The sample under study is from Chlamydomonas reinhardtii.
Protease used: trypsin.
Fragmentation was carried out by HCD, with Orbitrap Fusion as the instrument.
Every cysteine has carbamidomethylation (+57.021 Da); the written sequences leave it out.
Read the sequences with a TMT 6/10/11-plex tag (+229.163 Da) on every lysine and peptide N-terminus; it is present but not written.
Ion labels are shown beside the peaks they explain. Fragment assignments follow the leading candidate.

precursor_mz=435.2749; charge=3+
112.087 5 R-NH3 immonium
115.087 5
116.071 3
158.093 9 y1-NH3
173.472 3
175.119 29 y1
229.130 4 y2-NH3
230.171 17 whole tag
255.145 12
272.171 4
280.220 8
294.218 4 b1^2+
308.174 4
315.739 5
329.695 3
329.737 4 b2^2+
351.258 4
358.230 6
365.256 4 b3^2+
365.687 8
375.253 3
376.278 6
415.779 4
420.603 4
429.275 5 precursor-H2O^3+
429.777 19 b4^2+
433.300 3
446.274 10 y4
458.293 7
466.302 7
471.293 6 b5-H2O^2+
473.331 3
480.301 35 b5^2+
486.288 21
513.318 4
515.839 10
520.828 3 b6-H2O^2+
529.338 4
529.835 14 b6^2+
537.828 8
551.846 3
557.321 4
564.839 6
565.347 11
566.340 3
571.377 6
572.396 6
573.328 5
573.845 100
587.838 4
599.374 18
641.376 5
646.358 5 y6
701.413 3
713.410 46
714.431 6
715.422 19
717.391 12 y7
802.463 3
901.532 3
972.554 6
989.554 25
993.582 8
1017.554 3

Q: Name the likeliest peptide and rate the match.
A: KAAETVAR
Confidence in the match: confident
Other candidates: -

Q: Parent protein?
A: Small ribosomal subunit protein uS11c (rps11, Q7YKX3), residues 66 to 73.

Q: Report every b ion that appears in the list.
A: b1, b2, b3, b4, b5 and b6.